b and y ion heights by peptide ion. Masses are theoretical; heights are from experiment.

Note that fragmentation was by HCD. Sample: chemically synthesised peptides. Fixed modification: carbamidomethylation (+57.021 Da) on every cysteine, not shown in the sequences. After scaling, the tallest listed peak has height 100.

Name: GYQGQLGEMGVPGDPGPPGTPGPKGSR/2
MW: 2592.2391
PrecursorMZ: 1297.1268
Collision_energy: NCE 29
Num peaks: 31
175.119 1 y1
262.151 1 y2
319.172 3 y3
349.151 1 b3
534.231 2 b5
544.320 2 y5
601.342 1 y6
602.825 1 y13 2+
647.315 4 b6
698.394 16 y7
704.336 2 b7
737.376 1 y16 2+
799.442 1 y8
833.379 5 b8
953.516 2 y10
964.419 5 b9
973.973 1 y21 2+
1021.441 5 b10
1030.515 2 y22 2+
1050.569 6 y11
1107.591 1 y12
1120.509 29 b11
1123.055 2 y24 2+
1187.084 1 y25 2+
1204.643 100 y13
1319.670 1 y14
1389.610 18 b14
1473.745 32 y16
1543.685 1 b16
1629.834 3 y18
1760.875 2 y19

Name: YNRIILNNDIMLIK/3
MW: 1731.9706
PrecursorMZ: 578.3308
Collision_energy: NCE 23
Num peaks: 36
147.113 30 y1
187.144 1 y3 2+
260.197 15 y2
274.153 10 b4 2+
278.114 4 b2
309.206 3 y5 2+
330.695 31 b5 2+
373.281 8 y3
387.237 23 b6 2+
423.741 10 y7 2+
434.215 6 b3
444.259 23 b7 2+
480.763 24 y8 2+
501.280 18 b8 2+
504.321 42 y4
537.305 23 y9 2+
547.299 43 b4
558.793 41 b9 2+
593.847 5 y10 2+
615.336 8 b10 2+
617.405 58 y5
660.383 100 b5
680.856 10 b11 2+
728.439 14 y12 2+
732.432 54 y6
737.398 11 b12 2+
773.467 52 b6
785.461 20 y13 2+
793.940 9 b13 2+
846.475 62 y7
887.510 18 b7
960.518 69 y8
1073.602 25 y9
1116.580 7 b9
1229.664 2 b10
1360.704 2 b11

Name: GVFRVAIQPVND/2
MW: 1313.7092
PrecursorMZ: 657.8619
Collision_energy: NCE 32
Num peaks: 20
134.045 2 y1
157.097 2 b2
248.088 47 y2
315.690 2 b6 2+
347.156 4 y3
372.232 4 b7 2+
436.261 11 b8 2+
444.209 45 y4
460.267 5 b4
484.787 8 b9 2+
534.322 1 b10 2+
559.335 3 b5
572.267 3 y5
630.372 13 b6
743.456 30 b7
871.515 100 b8
968.568 1 b9
1011.558 1 y9
1067.636 18 b10
1158.627 1 y10

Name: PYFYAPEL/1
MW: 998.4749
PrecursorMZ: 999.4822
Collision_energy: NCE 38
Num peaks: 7
132.102 1 y1
261.123 100 b2
358.197 16 y3
408.192 41 b3
429.234 2 y4
571.255 5 b4
642.292 1 b5

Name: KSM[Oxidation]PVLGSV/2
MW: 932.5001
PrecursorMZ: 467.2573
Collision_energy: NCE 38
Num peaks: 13
118.086 100 y1
205.118 76 y2
216.134 5 b2
262.140 9 y3
280.149 8 b5 2+
363.170 33 b3
365.202 1 b7 2+
375.224 5 y4
460.222 10 b4
559.291 46 b5
672.375 10 b6
729.396 13 b7
816.428 4 b8

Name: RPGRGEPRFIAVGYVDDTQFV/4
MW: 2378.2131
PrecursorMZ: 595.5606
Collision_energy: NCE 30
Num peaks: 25
118.086 6 y1
234.146 1 b4 2+
254.161 2 b2
265.155 44 y2
327.178 9 b6 2+
393.213 1 y3
413.235 1 b11 3+
446.258 2 b12 3+
453.754 1 b8 2+
465.265 5 b13 3+
519.620 36 b14 3+
552.642 37 b15 3+
590.985 45 b16 3+
629.327 100 b17 3+
663.010 44 b18 3+
668.883 2 b12 2+
690.353 5 y18 3+
705.696 69 b19 3+
754.719 2 b20 3+
778.926 7 b14 2+
828.460 5 b15 2+
885.974 6 b16 2+
906.502 1 b8
943.487 3 b17 2+
994.011 3 b18 2+

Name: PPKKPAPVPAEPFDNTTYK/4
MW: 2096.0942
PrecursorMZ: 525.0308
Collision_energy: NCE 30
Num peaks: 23
147.113 8 y1
226.155 1 b4 2+
304.860 10 b9 3+
310.176 5 y2
328.539 2 b10 3+
358.726 2 b7 2+
371.554 3 b11 3+
408.261 26 b8 2+
411.224 4 y3
451.303 2 b4
456.787 5 b9 2+
492.305 51 b10 2+
493.235 52 y8 2+
512.271 5 y4
556.827 100 b11 2+
605.353 8 b12 2+
626.314 13 y5
678.887 2 b13 2+
736.401 2 b14 2+
741.341 36 y6
815.514 12 b8
888.410 17 y7
985.463 16 y8

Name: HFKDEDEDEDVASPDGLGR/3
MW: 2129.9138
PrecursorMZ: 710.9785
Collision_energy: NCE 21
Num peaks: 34
175.119 3 y1
232.140 5 y2
285.135 3 b2
307.666 16 y6 2+
351.182 8 y7 2+
402.246 8 y4
436.235 2 y9 2+
451.188 3 b7 2+
508.701 13 b8 2+
517.273 4 y5
528.257 1 b4
573.223 15 b9 2+
614.326 70 y6
630.736 86 b10 2+
680.270 84 b11 2+
701.358 86 y7
715.789 66 b12 2+
759.305 50 b13 2+
772.395 100 y8
865.345 3 b15 2+
871.463 12 y9
901.369 3 b7
923.901 3 y17 2+
950.398 4 b17 2+
986.490 10 y10
997.435 2 y18 2+
1016.396 2 b8
1115.533 2 y11
1145.438 2 b9
1230.560 2 y12
1260.465 5 b10
1359.534 4 b11
1430.571 2 b12
1517.603 2 b13

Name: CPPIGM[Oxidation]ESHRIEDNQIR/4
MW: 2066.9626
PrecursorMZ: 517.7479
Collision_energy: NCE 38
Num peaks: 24
175.119 73 y1
258.091 8 b2
288.203 27 y2
355.143 14 b3
394.211 2 y9 3+
416.262 12 y3
423.222 8 y10 3+
468.228 2 b4
522.283 16 y8 2+
525.249 20 b5
530.305 100 y4
534.255 9 y13 3+
571.949 5 y14 3+
590.813 56 y9 2+
604.300 17 y15 3+
634.329 66 y10 2+
645.331 25 y5
698.850 54 y11 2+
772.368 9 y12 2+
774.374 19 y6
800.878 53 y13 2+
857.420 24 y14 2+
887.458 21 y7
905.947 4 y15 2+

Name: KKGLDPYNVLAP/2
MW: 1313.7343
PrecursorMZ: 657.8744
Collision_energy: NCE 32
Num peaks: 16
116.071 100 y1
187.108 55 y2
257.197 3 b2
401.727 2 b7 2+
427.303 4 b4
458.748 20 b8 2+
508.282 47 b9 2+
542.330 25 b5
564.824 26 b10 2+
600.343 28 b11 2+
639.382 4 b6
802.446 5 b7
916.489 13 b8
1015.557 22 b9
1128.641 19 b10
1199.678 18 b11

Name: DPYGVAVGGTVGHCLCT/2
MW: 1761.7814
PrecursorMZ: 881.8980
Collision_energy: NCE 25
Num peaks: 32
213.087 12 b2
280.096 25 y2
376.150 16 b3
393.180 2 y3
433.172 45 b4
532.240 62 b5
553.211 6 y4
603.277 66 b6
685.812 6 b14 2+
690.270 8 y5
702.346 61 b7
742.354 8 b15 2+
747.291 25 y6
759.367 14 b8
775.858 6 y15 2+
816.389 6 b9
822.369 26 b16 2+
824.385 5 y16 2+
846.360 9 y7
917.436 4 b10
947.407 6 y8
1004.429 19 y9
1016.505 3 b11
1061.450 100 y10
1160.519 42 y11
1210.585 4 b13
1231.556 67 y12
1330.624 10 y13
1370.616 4 b14
1387.646 22 y14
1483.700 12 b15
1550.709 2 y15